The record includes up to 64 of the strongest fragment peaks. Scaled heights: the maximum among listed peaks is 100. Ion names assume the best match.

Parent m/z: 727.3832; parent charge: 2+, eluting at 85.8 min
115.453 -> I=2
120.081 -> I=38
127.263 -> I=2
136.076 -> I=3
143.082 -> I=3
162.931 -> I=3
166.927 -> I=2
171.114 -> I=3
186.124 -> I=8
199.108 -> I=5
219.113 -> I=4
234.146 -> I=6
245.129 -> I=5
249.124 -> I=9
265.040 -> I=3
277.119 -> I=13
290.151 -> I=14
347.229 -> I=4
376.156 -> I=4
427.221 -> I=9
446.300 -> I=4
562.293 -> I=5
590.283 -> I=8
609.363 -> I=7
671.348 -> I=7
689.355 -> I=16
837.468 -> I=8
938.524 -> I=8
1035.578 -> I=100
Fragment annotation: 234.146 -> y2; 347.229 -> y3; 446.300 -> y4; 609.363 -> y5; 837.468 -> y7; 938.524 -> y8; 1035.578 -> y9; 143.082 -> b2; 290.151 -> b3; 171.114 -> int(PT-CO); 199.108 -> int(PT); 219.113 -> int(AF); 249.124 -> int(FE-CO); 277.119 -> int(FE); 427.221 -> int(PTLD); 590.283 -> int(PTLDY); 689.355 -> int(PTLDYV); 120.081 -> imm. F; 136.076 -> imm. Y
Likeliest peptide: AAFEPTLDYVISK
Match confidence: 99%
PTMs: none
Elemental formula: C68H104N14O21
Monoisotopic mass: 1452.7500 Da
From protein: Carbamoyl phosphate synthase large chain (carB, P63739)
Location: 344-356
Organism: Staphylococcus aureus
Peptide ends: one end was not made by the enzyme

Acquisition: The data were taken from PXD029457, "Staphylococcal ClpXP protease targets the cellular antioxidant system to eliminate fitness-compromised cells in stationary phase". Taxonomy: Staphylococcus aureus. The sample was digested using trypsin. The measurements were made on Orbitrap Fusion Lumos.